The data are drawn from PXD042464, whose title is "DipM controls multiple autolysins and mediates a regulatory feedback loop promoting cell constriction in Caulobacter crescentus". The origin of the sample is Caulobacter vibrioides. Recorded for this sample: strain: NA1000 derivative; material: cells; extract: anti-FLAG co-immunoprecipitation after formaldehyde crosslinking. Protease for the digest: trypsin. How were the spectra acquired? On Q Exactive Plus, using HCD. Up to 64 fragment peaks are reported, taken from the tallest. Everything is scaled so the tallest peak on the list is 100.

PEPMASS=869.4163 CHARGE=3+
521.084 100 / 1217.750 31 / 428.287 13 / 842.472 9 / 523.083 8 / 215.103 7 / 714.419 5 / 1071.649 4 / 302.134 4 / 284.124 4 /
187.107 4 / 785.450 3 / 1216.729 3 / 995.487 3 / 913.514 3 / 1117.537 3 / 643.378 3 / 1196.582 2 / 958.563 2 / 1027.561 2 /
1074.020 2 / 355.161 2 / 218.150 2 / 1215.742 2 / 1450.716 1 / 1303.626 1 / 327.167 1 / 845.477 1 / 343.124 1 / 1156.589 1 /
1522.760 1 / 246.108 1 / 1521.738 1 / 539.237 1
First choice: VDSASSAAQMHAFFENAGAASQPLAK (near certain, 99%)
PTMs: none
Molecular formula: C112H172N32O38S
Calculated monoisotopic mass: 2605.2231 Da
Share of listed intensity explained: 31%
Backbone bonds with an ion: 14 of 25
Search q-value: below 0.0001
Neutral mass: 2605.227 Da
Order taken from the database: V1-D2, S6-A12, S21-Q22, P23-L24, A25-K26
Labelled peaks: 187.11 a2, 215.10 b2, 218.15 y2, 246.11 internal SAS, 284.12 b3-H2O, 302.13 b3, 355.16 b4-H2O, 428.29 y4, 643.38 y6, 714.42 y7, 785.45 y8, 842.47 y9, 913.51 y10, 1027.56 y11, 1074.02 y21 2+, 1117.54 y22 2+, 1156.59 y12, 1196.58 y24 2+, 1303.63 parent 2+, 1450.72 y14